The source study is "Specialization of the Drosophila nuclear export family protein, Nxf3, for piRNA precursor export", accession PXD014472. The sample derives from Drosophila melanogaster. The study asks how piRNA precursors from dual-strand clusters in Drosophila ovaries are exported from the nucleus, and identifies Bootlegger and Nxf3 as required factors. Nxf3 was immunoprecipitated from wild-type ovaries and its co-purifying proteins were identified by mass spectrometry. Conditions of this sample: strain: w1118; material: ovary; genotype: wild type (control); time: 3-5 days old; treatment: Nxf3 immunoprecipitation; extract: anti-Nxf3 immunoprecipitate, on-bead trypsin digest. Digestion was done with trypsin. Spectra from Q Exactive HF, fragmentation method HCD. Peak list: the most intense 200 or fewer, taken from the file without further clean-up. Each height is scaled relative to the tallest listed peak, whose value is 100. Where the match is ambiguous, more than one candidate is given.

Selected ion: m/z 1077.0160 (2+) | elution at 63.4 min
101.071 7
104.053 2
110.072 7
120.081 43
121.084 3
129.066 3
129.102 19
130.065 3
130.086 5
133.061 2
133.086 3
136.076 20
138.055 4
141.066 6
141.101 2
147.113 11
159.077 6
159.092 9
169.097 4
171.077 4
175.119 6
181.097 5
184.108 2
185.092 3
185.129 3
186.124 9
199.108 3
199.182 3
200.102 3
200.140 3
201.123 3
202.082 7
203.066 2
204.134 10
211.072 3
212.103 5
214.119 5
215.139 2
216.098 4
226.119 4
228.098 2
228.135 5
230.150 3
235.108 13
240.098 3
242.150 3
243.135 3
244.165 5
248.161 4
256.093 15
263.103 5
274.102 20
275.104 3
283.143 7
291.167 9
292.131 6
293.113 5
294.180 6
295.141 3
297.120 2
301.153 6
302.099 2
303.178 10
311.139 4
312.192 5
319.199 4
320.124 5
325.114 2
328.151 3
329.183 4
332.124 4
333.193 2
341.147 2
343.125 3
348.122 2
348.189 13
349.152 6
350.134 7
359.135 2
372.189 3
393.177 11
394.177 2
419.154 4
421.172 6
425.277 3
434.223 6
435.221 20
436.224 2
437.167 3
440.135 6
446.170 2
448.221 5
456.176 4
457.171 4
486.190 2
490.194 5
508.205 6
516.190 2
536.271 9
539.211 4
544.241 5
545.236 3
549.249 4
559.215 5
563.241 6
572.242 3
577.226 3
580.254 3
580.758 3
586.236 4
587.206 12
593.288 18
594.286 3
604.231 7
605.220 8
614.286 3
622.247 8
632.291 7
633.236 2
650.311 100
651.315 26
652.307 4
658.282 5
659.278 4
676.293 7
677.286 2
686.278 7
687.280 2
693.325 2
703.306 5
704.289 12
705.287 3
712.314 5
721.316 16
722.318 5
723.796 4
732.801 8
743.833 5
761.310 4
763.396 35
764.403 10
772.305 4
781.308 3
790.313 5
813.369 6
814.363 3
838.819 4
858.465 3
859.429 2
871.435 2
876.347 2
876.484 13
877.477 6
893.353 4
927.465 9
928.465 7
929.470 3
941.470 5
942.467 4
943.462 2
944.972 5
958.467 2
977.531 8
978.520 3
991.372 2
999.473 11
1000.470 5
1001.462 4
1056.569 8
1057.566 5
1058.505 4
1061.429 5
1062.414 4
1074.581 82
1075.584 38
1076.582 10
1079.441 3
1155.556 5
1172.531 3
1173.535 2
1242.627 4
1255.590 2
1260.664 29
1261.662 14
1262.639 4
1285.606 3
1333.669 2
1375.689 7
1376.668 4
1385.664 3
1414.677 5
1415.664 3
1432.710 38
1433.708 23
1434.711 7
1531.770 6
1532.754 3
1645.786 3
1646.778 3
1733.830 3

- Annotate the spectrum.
  120.081: immonium F
121.084: immonium F isotope
129.102: y1-H2O
130.086: y1-NH3
141.066: b2-H2O
147.113: y1
159.077: b2
159.092: immonium W
181.097: int. PT-H2O
186.124: y2-H2O
199.108: int. PT
202.082: int. SN
203.066: int. SD
204.134: y2
214.119: int. NV
215.139: int. TL
216.098: int. GGT
228.135: int. IGG
235.108: int. FS
256.093: b3-H2O
263.103: int. DF
274.102: b3
275.104: b3 isotope
283.143: int. SNV-H2O
291.167: y3
294.180: int. PTL-H2O
301.153: int. SNV
312.192: int. PTL
329.183: int. IGGT
332.124: int. SDF-H2O
348.189: y4
349.152: int. FSN
350.134: int. SDF
359.135: int. GDW
393.177: a4
394.177: a4 isotope
421.172: b4
425.277: int. PTLI
435.221: y5
436.224: y5 isotope
437.167: int. SDFS
448.221: int. FSNV
490.194: b5-H2O
508.205: b5
536.271: y6
593.288: y7
594.286: y7 isotope
605.220: b6-NH3
622.247: b6
650.311: y8
651.315: y8 isotope
693.325: a7
703.306: b7-H2O
704.289: b7-NH3
705.287: b7-NH3 isotope
721.316: b7
722.318: b7 isotope
761.310: b8-NH3
763.396: y9
764.403: y9 isotope
858.465: y10-H2O
876.347: b9-NH3
876.484: y10
977.531: y11
1056.569: y12-H2O
1057.566: y12-H2O isotope
1061.429: b10-H2O
1062.414: b10-NH3
1074.581: y12
1075.584: y12 isotope
1076.582: y12 2nd isotope
1079.441: b10
1260.664: y13
1261.662: y13 isotope
1375.689: y14
1432.710: y15
1433.708: y15 isotope
1434.711: y15 2nd isotope
1531.770: y16

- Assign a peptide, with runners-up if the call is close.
  ASDFSNVGDWPTLIGGTSGSGK [0.99]

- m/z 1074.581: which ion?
  The peak at m/z 1074.581 comes from y12, that is, the last 12 residues (PTLIGGTSGSGK), charge 1+.

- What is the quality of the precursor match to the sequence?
  We calculate m/z 1077.0109, so the error is +4.7 ppm.

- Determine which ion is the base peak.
  The signal at m/z 650.311 is annotated y8: the last 8 residues (GGTSGSGK), charge 1+.